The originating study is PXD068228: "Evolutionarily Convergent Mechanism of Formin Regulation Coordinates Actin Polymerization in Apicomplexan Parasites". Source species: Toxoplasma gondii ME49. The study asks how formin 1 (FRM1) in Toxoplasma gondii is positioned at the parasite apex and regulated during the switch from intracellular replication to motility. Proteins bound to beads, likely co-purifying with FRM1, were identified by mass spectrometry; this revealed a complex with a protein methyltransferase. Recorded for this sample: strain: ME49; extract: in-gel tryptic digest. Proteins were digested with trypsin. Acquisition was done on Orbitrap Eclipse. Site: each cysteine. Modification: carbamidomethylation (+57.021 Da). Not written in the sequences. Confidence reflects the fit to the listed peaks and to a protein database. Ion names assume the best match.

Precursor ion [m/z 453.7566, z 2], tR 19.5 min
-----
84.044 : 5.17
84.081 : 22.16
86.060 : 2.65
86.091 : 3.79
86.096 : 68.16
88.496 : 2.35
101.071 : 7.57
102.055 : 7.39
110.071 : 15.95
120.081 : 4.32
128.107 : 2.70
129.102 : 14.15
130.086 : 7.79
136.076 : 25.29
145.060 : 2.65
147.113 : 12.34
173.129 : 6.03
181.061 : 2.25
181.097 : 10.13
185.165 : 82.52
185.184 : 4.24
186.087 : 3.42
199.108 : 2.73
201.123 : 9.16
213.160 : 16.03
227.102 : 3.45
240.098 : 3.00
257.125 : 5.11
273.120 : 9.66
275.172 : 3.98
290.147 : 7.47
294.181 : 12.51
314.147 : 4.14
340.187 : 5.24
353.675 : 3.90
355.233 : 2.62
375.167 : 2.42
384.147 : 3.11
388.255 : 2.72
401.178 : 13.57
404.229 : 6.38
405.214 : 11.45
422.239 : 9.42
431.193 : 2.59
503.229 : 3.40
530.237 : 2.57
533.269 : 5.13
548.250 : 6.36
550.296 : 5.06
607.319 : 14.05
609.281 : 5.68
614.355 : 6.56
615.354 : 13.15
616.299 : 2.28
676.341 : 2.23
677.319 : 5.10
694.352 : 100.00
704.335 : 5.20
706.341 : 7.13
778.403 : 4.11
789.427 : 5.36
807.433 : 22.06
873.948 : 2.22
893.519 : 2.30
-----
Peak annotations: 147.11 (y1+) | 294.18 (y2+) | 422.24 (y3+) | 550.30 (y4+) | 607.32 (y5+) | 694.35 (y6+) | 807.43 (y7+) | 213.16 (b2+) | 129.10 (y1-H2O+) | 130.09 (y1-NH3+) | 404.23 (y3-H2O+) | 405.21 (y3-NH3+) | 533.27 (y4-NH3+) | 676.34 (y6-H2O+) | 677.32 (y6-NH3+) | 789.43 (y7-H2O+) | 185.17 (a2+) | 145.06 (int(SG)) | 173.13 (int(LS-CO)) | 186.09 (int(GQ)) | 201.12 (int(LS)) | 257.13 (int(QQ)) | 273.12 (int(SGQ)) | 314.15 (int(GQQ)) | 401.18 (int(SGQQ)) | 84.04 (imm(Q-NH3)) | 84.08 (imm(K-NH3)) | 86.10 (imm(L/I)) | 101.07 (imm(Q)) | 120.08 (imm(F))
Potential peptides:
1) VLSGQQFK, 0.99
Molecular formula: C41H67N11O12
Error: +1.7 ppm
Matched intensity: 73%
Bond coverage: 7 of 7
Protein match: protein disulfide-isomerase (TGME49_249270, S8G9U7)
Precursor neutral mass: 905.499 Da
Order not shown by the fragments: none